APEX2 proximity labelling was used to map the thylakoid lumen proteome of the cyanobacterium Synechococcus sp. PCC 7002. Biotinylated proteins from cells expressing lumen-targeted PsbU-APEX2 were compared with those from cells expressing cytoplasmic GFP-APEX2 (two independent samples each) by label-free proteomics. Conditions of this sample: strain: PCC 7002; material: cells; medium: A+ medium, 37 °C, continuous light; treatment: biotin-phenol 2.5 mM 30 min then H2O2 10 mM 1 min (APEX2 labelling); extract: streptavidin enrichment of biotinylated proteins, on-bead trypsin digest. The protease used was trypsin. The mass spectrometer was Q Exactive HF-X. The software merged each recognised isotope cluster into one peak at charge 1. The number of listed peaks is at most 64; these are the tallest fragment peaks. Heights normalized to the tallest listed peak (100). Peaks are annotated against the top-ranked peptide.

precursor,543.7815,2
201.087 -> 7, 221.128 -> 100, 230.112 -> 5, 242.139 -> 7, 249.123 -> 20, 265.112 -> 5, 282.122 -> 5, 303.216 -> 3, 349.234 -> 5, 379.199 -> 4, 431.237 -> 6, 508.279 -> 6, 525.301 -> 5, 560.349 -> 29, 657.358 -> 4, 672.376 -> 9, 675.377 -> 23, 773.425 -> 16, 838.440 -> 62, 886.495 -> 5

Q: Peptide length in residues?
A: Its length is 9 residues.

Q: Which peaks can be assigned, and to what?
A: 303.216: y2; 560.349: y5; 675.377: y6; 838.440: y7; 249.123: b2; 221.128: a2

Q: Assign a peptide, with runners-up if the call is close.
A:
1. TFYDSGLKR, probability 98%

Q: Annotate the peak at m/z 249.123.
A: m/z 249.123 = b2; the first 2 residues (TF), charge 1+.

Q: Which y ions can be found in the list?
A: y2, y5, y6 and y7.

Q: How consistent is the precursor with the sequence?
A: The calculated value is m/z 543.7826, and the resulting error is -1.9 ppm.

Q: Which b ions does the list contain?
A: b2.